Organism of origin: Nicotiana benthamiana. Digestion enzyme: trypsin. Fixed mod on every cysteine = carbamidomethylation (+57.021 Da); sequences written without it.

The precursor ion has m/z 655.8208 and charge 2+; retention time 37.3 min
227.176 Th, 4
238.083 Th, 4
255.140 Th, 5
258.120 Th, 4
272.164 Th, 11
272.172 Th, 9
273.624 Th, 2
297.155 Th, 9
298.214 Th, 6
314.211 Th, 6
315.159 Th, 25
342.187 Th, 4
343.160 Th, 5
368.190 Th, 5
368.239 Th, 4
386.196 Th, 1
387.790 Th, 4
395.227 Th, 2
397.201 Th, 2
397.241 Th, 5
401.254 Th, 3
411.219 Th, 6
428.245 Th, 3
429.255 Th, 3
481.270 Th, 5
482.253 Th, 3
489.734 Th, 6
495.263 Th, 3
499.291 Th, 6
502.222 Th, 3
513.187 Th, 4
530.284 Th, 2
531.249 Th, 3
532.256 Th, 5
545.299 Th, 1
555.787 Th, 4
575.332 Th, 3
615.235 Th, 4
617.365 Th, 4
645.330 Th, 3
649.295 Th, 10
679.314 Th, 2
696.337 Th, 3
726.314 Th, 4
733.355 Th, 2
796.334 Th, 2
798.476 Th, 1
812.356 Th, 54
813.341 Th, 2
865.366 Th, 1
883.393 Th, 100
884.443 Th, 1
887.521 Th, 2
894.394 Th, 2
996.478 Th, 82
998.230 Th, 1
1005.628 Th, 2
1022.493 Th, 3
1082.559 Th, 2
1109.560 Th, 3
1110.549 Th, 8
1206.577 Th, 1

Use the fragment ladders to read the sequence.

The precursor appears at m/z 655.8208 with charge 2+; its neutral mass is 1309.627 Da.

Take water plus a proton (19.018) as the start and read the y series from the C-terminus:
y2 272.172: +253.154 = a gap that may be P + R (this step gives no order)
y4 502.222: +230.050 = tentatively D + D
y5 649.295: +147.073 = F
y6 812.356: +163.061 = Y
y7 883.393: +71.037 = A
y8 996.478: +113.085 = L/I
y9 1109.560: +113.082 = L/I
Gap between the last y ion and the whole peptide (MH+): 201.07 = a gap that may be N + S (this step gives no order)

Stepping through the b ions from the N-terminus, beginning from a proton (1.007):
b? 428.245: +427.238 = a stretch of undetermined residues
b? 499.291: +71.046 = A

What the steps support is [201.07]LLAYF[230.050][253.154]; they leave the rest open. I and L are not distinguished.

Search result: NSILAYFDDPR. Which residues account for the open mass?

- NS: calculated 201.075, observed 201.07
- DD: calculated 230.054, observed 230.050
- PR: calculated 253.154, observed 253.154
Its calculated mass is 1309.630 Da, and the precursor gives 1309.627.

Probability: 99%
Fragment ions:
227.176,internal IL
272.172,y2
297.155,b3-18
298.214,internal ILA
411.219,b4-17
428.245,b4
481.270,b5-18
482.253,b5-17
489.734,y8-18^2
495.263,internal LAYF
499.291,b5
502.222,y4
645.330,b6-17
649.295,y5
812.356,y6
883.393,y7
996.478,y8
1109.560,y9